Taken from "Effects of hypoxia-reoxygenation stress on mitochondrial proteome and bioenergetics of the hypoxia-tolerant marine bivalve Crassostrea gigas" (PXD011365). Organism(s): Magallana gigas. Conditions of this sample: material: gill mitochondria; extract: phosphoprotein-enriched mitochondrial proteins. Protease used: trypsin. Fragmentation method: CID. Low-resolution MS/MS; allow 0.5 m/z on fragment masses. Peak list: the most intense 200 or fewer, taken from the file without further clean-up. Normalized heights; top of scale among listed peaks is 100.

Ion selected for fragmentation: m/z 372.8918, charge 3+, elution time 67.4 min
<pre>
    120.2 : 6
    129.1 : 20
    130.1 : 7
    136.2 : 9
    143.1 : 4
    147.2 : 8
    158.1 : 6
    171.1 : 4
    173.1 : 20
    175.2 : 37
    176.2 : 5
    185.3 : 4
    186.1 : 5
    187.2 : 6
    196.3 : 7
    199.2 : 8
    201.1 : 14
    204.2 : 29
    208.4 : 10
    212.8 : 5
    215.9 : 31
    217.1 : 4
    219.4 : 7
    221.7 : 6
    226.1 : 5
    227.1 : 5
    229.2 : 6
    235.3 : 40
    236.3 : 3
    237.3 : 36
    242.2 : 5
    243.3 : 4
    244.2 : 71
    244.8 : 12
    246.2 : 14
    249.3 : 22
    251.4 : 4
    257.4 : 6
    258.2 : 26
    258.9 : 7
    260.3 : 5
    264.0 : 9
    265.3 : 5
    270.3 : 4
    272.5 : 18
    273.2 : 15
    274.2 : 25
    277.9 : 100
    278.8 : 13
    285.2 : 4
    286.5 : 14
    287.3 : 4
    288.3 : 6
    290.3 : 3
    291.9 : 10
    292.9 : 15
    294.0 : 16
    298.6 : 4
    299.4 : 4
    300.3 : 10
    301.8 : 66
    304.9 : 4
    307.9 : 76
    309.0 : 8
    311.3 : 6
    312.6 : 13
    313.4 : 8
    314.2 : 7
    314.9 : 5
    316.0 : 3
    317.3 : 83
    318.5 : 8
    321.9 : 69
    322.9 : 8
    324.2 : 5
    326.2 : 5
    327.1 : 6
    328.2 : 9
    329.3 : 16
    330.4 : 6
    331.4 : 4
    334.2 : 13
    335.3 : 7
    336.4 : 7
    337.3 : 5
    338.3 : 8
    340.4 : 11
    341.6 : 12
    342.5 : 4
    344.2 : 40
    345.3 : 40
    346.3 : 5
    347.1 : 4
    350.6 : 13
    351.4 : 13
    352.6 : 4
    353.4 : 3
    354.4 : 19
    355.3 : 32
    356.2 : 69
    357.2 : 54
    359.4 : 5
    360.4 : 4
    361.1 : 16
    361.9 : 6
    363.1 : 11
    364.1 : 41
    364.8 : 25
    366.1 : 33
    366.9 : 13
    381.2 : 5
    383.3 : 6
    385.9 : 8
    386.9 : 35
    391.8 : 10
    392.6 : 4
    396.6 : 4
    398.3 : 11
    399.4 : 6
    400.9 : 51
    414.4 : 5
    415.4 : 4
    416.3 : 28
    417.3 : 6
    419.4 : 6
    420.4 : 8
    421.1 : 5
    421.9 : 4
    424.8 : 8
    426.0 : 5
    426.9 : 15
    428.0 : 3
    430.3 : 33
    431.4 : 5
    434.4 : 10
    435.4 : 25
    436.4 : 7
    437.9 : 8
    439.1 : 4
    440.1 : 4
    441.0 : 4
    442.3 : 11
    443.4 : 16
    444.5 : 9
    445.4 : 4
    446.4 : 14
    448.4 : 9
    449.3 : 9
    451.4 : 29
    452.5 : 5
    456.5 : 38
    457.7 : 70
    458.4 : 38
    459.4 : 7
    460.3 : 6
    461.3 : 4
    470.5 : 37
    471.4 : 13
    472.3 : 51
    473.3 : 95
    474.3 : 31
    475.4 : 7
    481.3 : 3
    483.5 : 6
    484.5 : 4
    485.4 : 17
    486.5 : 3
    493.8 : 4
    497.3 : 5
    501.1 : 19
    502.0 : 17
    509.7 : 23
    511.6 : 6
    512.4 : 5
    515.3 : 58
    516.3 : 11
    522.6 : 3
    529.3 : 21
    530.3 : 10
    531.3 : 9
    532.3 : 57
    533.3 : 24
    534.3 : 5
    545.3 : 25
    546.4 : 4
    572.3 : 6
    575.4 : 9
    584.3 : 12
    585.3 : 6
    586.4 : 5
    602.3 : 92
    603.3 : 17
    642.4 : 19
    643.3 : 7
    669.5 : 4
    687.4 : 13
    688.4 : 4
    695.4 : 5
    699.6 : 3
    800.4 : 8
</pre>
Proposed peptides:
- SKLSVGDLIGK [very strong]
Elemental formula: C49H89N13O16
Mass error: -1.3 ppm
Share of listed intensity explained: 24%
Backbone bonds with an ion: 9 of 10
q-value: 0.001
Matched peaks: 147.2 (y(1)+), 204.2 (y(2)+), 317.3 (y(3)+), 430.3 (y(4)+), 545.3 (y(5)+), 273.2 (y(5)++), 602.3 (y(6)+), 301.8 (y(6)++), 351.4 (y(7)++), 451.4 (y(9)++), 329.3 (b(3)+), 416.3 (b(4)+), 258.2 (b(5)++), 572.3 (b(6)+), 687.4 (b(7)+), 800.4 (b(8)+), 400.9 (b(8)++), 457.7 (b(9)++), 344.2 (b(7)++ or y(10)+++), 515.3 (b(5)+ or y(10)++), 417.3 (b(4)+ isotope), 431.4 (y(4)+ isotope), 546.4 (y(5)+ isotope), 603.3 (y(6)+ isotope), 688.4 (b(7)+ isotope)